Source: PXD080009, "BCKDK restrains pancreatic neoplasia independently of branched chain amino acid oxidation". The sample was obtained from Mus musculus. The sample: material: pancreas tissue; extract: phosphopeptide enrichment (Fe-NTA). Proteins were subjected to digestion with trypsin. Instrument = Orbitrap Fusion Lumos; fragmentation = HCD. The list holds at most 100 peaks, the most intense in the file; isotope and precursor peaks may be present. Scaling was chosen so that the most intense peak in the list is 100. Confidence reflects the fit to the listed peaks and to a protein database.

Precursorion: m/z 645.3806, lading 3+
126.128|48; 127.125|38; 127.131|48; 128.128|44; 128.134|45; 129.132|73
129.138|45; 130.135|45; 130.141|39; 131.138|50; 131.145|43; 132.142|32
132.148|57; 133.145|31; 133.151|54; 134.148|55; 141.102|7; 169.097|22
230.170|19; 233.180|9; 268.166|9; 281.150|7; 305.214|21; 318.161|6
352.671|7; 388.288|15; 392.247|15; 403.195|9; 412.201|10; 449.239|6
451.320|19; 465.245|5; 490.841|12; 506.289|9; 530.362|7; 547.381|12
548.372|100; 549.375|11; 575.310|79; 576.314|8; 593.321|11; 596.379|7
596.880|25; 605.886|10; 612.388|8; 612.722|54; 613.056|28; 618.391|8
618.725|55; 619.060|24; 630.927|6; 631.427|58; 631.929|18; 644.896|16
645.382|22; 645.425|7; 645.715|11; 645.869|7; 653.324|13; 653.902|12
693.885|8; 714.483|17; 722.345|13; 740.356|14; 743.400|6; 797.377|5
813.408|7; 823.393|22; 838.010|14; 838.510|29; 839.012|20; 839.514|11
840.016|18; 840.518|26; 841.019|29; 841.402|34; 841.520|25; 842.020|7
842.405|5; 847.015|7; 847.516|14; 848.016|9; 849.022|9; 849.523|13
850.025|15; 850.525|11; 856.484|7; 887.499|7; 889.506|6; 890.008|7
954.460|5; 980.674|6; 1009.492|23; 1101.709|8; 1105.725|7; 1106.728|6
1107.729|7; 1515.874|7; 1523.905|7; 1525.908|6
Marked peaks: y1 +K(tmtpro) at 451.32 | y2 +P at 548.37 | y3 +K(tmtpro) at 980.67 | y3^2 at 490.84 | y4^2 +L at 547.38 | y6^2 +PA at 631.43 | b1 +(tmtpro)-S at 392.25 | b2 +N at 506.29 | b6 at 954.46 | b7^2 +K(tmtpro) at 693.89 | y2-H2O at 530.36 | b3-H3PO4 at 575.31 | b5-H3PO4 at 743.40 | b6-H3PO4 at 856.48 | precursor-H3PO4^3 at 612.72 | precursor^3 at 645.38 | internal PALK(tmtpro) at 714.48 | whole tag at 305.21 | tag reporter at 126.13 | tag reporter at 127.13 | tag reporter at 127.13 | tag reporter at 128.13 | tag reporter at 128.13 | tag reporter at 129.13 | tag reporter at 129.14 | tag reporter at 130.14 | tag reporter at 130.14 | tag reporter at 131.14 | tag reporter at 131.15 | tag reporter at 132.14 | tag reporter at 132.15 | tag reporter at 133.15 | tag reporter at 133.15 | tag reporter at 134.15 | y2 isotope at 549.38 | b3-H3PO4 isotope at 576.31 | precursor-H3PO4^3 isotope at 613.06 | y6^2 isotope at 631.93 | precursor^3 isotope at 645.72
Leading candidate: (tmtpro)-SNS(ph)PALK(tmtpro)PK(tmtpro) - confident, 99%
Modified residues: a TMTpro tag on the N-terminus, phosphorylation on S3, a TMTpro tag on K7 and a TMTpro tag on K9 | Theoretical neutral mass: 1933.1219 Da | Explained intensity: 62% | Source protein: Uncharacterized protein C6orf132 homolog (Q91Z58) | Position in protein: 431-439 | Measured neutral mass: 1933.120 Da | Stretches of unproven order: P4-A5